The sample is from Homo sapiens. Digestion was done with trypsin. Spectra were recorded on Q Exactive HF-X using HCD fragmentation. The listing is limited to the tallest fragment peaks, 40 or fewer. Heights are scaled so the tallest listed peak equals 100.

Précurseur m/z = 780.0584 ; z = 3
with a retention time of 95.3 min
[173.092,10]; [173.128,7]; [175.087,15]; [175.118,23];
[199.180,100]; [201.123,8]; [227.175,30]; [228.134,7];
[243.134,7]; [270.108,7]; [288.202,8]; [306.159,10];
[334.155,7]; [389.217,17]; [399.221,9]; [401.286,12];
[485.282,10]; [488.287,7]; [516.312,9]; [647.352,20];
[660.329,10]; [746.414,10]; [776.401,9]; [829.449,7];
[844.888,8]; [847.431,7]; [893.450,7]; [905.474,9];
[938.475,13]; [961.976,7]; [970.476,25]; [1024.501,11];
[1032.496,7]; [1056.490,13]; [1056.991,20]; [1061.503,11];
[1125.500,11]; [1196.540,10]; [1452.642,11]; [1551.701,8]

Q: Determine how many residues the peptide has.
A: Its length is 20 residues.

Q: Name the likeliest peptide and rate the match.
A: IIGDPYKVQQACEM(+15.99)VMDILR
Probability: 99%

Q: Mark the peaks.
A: 199.18 [a2], 227.18 [b2], 970.48 [y16^2], 175.12 [y1], 647.35 [y5], 1056.99 [y18^2 iso1], 389.22 [int(PYK)], 938.48 [y16-CH4SO^2], 1056.49 [y18^2], 401.29 [y3], 1061.50 [y9-CH4SO], 1125.50 [y9], 1452.64 [y12], 1024.50 [y18-CH4SO^2], 746.41 [y6], 1196.54 [y10], 516.31 [y4], 399.22 [b4], 288.20 [y2], 488.29 [int(PYKV)], 893.45 [y7], 228.13 [int(VQ)], 270.11 [int(GDP)]

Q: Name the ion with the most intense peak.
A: The ion observed at m/z 199.180 is a2. It represents the first 2 residues (II), charge 1+, minus CO.

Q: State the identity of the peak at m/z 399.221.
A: m/z 399.221 is labelled b4, which refers to the first 4 residues (IIGD), charge 1+.